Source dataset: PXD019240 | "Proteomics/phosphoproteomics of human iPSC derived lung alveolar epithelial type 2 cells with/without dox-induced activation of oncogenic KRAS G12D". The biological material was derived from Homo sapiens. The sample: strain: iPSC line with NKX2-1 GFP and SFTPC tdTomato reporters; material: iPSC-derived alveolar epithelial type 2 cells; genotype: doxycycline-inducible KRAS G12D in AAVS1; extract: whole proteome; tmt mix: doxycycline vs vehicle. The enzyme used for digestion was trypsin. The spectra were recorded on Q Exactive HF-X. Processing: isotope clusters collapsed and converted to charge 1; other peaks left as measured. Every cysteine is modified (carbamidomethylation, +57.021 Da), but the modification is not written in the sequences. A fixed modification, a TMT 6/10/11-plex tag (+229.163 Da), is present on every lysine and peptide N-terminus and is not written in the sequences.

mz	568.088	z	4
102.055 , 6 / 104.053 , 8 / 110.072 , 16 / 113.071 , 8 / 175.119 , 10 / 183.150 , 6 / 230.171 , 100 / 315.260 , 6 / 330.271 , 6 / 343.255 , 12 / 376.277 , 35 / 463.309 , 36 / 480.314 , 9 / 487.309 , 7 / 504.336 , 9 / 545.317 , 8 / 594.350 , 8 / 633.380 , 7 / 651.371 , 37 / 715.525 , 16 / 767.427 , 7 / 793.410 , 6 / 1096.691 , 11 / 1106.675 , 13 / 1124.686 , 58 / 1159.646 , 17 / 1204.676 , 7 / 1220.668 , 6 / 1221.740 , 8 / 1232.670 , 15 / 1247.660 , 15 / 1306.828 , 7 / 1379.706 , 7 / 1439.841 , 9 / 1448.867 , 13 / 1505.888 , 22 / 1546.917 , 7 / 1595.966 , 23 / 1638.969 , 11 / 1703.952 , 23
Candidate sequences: {"IHTGEKPLNGIGMSK": "99%"}
Mods: only the fixed ones | Formula: C92[13C]12H176N23[15N]3O27S | Monoisotopic mass: 2268.3233 Da | Matched intensity: 65% | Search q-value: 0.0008 | Taxon: Homo sapiens
Peak labels: 230.171 (intact tag); 1124.686 (b6); 651.371 (y4); 463.309 (y2); 376.277 (y1); 1505.888 (b10); 110.072 (Imm-H); 1448.867 (b9); 1106.675 (b6-H2O); 343.255 (b1); 1096.691 (a6); 480.314 (b2); 1221.740 (b7); 104.053 (Imm-M); 594.350 (y3); 767.427 (b5); 487.309 (EK internal); 315.260 (a1); 102.055 (Imm-E)